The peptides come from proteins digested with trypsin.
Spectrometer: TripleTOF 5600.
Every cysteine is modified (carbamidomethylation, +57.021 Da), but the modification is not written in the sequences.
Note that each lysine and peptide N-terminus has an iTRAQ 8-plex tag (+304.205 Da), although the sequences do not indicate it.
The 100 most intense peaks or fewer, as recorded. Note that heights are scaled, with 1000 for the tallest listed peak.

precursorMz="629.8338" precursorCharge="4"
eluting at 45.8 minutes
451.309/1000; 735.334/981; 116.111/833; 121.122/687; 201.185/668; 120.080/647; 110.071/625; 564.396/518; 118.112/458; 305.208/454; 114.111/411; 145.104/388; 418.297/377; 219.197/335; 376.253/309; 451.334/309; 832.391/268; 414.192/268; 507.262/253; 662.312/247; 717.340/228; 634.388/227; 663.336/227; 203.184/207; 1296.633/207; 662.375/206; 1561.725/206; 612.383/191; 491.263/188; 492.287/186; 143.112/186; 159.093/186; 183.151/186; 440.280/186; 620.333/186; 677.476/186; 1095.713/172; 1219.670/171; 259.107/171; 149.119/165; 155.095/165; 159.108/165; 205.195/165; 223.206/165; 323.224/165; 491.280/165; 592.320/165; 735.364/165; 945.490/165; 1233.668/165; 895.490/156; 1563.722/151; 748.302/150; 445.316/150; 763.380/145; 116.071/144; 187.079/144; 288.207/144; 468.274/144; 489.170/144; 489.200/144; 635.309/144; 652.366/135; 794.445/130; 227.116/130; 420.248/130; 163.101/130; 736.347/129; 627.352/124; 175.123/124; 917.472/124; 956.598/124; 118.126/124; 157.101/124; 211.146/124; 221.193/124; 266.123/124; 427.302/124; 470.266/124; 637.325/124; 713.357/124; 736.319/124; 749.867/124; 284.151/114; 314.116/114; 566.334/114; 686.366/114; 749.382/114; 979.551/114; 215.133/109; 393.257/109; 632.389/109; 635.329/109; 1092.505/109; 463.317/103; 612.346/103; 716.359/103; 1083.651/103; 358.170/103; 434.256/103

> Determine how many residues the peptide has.
Peptide length = 16 residues.

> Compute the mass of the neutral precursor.
2515.306 Da. Working: subtract the proton mass 1.00728 from the m/z, then multiply by 4.

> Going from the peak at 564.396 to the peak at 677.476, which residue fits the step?
Observed 113.080, residue mass 113.084, matched to leucine or isoleucine (L/I).

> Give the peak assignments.
451.309 [y1 +K] | 564.396 [y2 +L] | 677.476 [y3 +L] | 1083.651 [y6 +QMF] | 507.262 [y14++++] | 376.253 [b1 +A] | 491.280 [b2 +D] | 735.334 [b4 +ED] | 832.391 [b5 +P] | 945.490 [b6 +I] | 1092.505 [b7 +M(+15.99)] | 1296.633 [b9 +GF] | 717.340 [b10++ +H] | 1561.725 [b11 +Q] | 592.320 [a3] | 110.071 [imm H] | 114.111 [reporter] | 116.111 [reporter] | 118.112 [reporter] | 121.122 [reporter]

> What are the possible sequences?
1. ADEDPIM(+15.99)GFHQMFLLK (confident, 98%)